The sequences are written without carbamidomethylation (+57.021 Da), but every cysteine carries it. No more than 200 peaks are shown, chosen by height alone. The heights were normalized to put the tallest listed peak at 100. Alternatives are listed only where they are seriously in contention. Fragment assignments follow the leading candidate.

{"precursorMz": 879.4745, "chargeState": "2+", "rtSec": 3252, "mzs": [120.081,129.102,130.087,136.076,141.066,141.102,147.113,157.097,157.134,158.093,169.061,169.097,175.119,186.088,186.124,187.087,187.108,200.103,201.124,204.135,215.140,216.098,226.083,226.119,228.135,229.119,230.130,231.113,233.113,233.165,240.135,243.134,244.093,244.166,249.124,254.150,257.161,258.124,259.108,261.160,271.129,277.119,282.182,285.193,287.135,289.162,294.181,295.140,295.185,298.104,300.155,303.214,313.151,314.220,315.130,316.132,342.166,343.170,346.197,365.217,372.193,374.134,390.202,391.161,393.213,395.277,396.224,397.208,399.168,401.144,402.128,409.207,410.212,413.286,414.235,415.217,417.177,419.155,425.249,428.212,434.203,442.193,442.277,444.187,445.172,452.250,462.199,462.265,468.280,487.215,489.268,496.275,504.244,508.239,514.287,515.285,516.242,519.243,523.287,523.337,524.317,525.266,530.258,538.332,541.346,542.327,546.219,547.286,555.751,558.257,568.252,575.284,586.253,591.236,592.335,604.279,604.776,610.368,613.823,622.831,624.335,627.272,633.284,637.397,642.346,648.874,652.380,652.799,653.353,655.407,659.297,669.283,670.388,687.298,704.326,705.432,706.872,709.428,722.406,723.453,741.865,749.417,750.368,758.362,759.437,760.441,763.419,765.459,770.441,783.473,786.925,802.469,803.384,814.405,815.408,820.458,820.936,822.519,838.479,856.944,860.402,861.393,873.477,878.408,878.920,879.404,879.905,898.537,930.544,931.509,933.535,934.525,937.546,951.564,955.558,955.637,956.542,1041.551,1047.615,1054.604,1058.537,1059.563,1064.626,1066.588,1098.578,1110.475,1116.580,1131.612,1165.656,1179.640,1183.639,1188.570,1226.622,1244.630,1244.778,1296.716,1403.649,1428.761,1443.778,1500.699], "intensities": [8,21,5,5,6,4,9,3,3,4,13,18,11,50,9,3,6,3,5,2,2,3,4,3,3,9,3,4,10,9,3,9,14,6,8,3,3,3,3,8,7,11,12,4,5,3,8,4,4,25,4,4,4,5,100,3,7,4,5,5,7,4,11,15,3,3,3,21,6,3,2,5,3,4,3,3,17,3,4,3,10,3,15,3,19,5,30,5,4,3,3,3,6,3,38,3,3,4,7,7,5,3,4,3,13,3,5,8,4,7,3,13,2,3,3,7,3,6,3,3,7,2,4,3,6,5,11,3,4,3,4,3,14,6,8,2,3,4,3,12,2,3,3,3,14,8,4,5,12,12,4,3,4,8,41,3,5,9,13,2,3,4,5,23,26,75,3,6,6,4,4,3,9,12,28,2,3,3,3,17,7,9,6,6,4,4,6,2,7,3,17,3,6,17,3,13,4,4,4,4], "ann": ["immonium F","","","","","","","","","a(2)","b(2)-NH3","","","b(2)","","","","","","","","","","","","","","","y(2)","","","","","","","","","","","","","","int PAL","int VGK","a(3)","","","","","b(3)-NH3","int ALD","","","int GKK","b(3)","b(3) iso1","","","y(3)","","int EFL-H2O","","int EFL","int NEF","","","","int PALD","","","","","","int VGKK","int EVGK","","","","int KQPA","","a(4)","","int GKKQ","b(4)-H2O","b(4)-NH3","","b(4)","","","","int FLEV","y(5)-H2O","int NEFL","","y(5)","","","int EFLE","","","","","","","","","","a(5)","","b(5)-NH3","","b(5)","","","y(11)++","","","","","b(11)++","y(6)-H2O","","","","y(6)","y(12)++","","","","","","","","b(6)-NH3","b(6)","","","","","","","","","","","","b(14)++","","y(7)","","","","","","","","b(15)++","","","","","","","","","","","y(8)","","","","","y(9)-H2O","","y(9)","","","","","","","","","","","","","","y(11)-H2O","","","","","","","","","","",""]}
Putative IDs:
1. ANEFLEVGKKQPALDV (prob. 99%)
Calculated monoisotopic mass: 1756.9359 Da; Mass error: -0.9 ppm; Bond coverage: 13 of 15; Residues the ladder does not order: A1-N2, P12-A13

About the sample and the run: The sample derives from Homo sapiens. Conditions of this sample: clinical group: histologically normal; time: fetal; material: liver; extract: basic reversed-phase peptide fractionation; method: basic reversed-phase fractionation, LTQ Orbitrap Elite; fraction: 05. Method used for fragmentation: HCD.